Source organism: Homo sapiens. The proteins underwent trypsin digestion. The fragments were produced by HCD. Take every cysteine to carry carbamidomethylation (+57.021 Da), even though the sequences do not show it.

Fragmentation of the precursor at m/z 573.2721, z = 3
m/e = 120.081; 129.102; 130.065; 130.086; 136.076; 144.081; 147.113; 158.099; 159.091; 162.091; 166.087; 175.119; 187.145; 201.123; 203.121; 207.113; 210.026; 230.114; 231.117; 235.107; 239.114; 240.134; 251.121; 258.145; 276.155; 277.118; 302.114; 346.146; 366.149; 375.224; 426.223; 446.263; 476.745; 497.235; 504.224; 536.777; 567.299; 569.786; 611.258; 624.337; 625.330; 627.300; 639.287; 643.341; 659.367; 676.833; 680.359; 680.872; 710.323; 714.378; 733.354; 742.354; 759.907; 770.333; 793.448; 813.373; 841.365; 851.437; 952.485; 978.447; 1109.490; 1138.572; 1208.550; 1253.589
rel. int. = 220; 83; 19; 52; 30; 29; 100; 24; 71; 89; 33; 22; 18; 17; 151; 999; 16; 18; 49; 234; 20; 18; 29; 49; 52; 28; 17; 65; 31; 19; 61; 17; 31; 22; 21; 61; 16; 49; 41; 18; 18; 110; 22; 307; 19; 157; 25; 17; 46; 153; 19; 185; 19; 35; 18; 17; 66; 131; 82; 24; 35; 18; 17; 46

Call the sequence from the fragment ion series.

The neutral mass is 1716.794 Da for the 3+ precursor at m/z 573.2721.

Start at 19.018 (water plus a proton) and follow the y series from the C-terminus:
y1 147.113: +128.095 = K
y2 276.155: +129.042 = E
y3 375.224: +99.069 = V
y ion 643.341: +268.117 = maybe H + M; order not shown
y ion 714.378: +71.037 = A
y ion 851.437: +137.059 = H
y ion 952.485: +101.048 = T
y ion 1138.572: +186.087 = W
y ion 1253.589: +115.017 = a gap consistent with D
Mass difference, last y ion to MH+: 464.21 = an unassigned stretch

b series | from N-terminus | start H+ (1.007):
b2 235.107: +234.100 = maybe A + Y, or F + S, or H + P; order not shown
b3 366.149: +131.042 = M

Across the two ladders, b 366.149 to the complement of y 1253.589: 99.07 = V

Putting the steps together: (234.100 Da)MV(115.017 Da)WTHA(268.117 Da)VEK. This is not a full sequence.

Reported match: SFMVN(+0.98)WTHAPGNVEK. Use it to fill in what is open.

234.100 Da is SF, whose residues add up to 234.100.
115.017 Da is N(+0.98), whose residues add up to 115.027.
268.117 Da is PGN, whose residues add up to 268.117.
Whole peptide: calculated 1716.793 Da, measured 1716.794.

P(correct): 99%
Fragment annotation: 120.08 (imm F) | 129.10 (y1-H2O) | 130.09 (y1-NH3) | 147.11 (y1) | 159.09 (imm W) | 203.12 (int MV-CO) | 207.11 (a2) | 231.12 (int MV) | 235.11 (b2) | 239.11 (int TH) | 258.15 (y2-H2O) | 276.16 (y2) | 302.11 (int N(+0.98)W) | 346.15 (int MVN(+0.98)) | 366.15 (b3) | 375.22 (y3) | 426.22 (y8^2) | 476.75 (y9^2) | 497.24 (int PGNVE) | 569.79 (y10^2) | 625.33 (y6-H2O) | 627.30 (y11^2) | 643.34 (y6) | 676.83 (y12^2) | 714.38 (y7) | 733.35 (y13-H2O^2) | 742.35 (y13^2) | 851.44 (y8) | 952.49 (y9) | 1138.57 (y10) | 1253.59 (y11)